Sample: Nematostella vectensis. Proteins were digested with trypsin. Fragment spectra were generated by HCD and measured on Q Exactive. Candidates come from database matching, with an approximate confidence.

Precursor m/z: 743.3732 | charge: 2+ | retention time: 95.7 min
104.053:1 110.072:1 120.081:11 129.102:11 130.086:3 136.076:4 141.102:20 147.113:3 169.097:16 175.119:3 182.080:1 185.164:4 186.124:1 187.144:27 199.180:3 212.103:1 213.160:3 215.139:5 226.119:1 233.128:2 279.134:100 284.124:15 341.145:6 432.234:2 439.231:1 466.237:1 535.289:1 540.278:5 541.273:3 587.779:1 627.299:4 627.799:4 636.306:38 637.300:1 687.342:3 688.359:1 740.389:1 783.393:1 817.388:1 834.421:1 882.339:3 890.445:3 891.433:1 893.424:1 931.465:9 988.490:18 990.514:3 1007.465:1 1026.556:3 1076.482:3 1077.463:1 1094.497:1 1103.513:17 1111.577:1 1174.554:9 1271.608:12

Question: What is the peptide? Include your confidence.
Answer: TIPADGPFFTYTR 99%

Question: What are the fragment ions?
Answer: 120.081: imm F | 136.076: imm Y | 141.102: internal PA-CO | 169.097: internal PA | 175.119: y1 | 187.144: a2 | 215.139: b2 | 284.124: internal PAD | 341.145: internal PADG | 439.231: y3 | 466.237: y7++ | 540.278: y4 | 587.779: y10++ | 627.299: y11-H2O++ | 627.799: y11-NH3++ | 636.306: y11++ | 687.342: y5 | 817.388: y6-NH3 | 834.421: y6 | 931.465: y7 | 988.490: y8 | 1103.513: y9 | 1174.554: y10 | 1271.608: y11

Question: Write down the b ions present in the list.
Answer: b2.